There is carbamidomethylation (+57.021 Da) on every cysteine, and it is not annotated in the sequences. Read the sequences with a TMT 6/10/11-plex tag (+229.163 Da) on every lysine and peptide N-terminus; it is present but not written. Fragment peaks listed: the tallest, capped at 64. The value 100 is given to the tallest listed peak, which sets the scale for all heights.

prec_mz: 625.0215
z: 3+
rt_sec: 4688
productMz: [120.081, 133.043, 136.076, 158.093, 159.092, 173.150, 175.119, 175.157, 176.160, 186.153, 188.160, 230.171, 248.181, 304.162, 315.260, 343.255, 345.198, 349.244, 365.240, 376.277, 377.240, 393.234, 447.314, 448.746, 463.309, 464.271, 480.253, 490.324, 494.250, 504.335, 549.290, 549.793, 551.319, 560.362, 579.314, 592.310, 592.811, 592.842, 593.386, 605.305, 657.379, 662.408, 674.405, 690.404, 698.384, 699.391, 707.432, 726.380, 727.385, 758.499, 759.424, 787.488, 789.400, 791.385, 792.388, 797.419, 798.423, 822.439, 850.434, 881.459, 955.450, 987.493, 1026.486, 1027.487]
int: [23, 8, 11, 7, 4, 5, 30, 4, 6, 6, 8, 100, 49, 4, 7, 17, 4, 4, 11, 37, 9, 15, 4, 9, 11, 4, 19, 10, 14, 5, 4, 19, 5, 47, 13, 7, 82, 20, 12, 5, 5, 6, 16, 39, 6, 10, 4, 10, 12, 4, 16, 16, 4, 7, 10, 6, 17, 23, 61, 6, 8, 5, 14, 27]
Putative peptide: LFAECHVINPSK, 0.99
Modified residues: only the fixed ones; Chemical formula: C79[13C]8H139N19[15N]2O22S; Theoretical neutral mass: 1872.0333 Da; Matched intensity: 45%; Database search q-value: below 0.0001; Species: Mus musculus; Neutral mass: 1872.043 Da; Order taken from the database: A3-E4
Fragment assignments: 120.081 = Imm-F, 133.043 = Imm-C(cam), 230.171 = intact tag, 315.260 = a1, 343.255 = b1, 376.277 = y1, 463.309 = y2, 490.324 = b2, 494.250 = b6²⁺, 560.362 = y3, 657.379 = y4-NH3, 662.408 = a4, 674.405 = y4, 690.404 = b4, 787.488 = y5, 822.439 = a5, 850.434 = b5, 987.493 = b6

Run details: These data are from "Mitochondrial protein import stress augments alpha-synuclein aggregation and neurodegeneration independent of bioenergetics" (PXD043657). The sample comes from Mus musculus. Sample conditions: material: spinal cord, Triton X-100 insoluble fraction; extract: 0.5% Triton X-100 insoluble fraction. Peptides were generated by digestion with trypsin. The experiment used Orbitrap Fusion Lumos as its mass spectrometer.